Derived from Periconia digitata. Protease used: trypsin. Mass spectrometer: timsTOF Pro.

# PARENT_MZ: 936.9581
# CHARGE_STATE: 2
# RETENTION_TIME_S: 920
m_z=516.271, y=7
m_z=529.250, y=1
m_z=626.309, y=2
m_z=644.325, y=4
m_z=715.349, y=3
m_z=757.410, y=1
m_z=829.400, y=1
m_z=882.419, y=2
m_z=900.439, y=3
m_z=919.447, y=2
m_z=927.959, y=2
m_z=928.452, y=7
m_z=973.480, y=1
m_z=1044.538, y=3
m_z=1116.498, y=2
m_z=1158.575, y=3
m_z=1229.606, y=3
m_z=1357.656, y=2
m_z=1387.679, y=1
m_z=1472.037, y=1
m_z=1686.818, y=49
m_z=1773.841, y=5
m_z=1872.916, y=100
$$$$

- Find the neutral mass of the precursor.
  Take the m/z, subtract 1.00728, multiply what remains by 2, and you get 1871.902 Da.

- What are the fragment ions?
  precursor = 1872.916; y17 = 1686.818; precursor-NH3^2 = 928.452; y5 = 516.271; y18 = 1773.841; b7 = 644.325; b13 = 1229.606; y11 = 1158.575; b8 = 715.349; y10 = 1044.538; b10 = 900.439; precursor-H2O^2 = 927.959; b10-H2O = 882.419; b12 = 1116.498; b7-H2O = 626.309; b14 = 1357.656; y14 = 1387.679; y7 = 757.410; y9 = 973.480; b9 = 829.400

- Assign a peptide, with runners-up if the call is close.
  VSPTTGTANASELQPSNAK
Posterior probability: 99%

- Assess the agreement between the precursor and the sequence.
  That is an error of -11.1 ppm, since the calculated m/z is 936.9685.

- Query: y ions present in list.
  y5, y7, y9, y10, y11, y14, y17 and y18.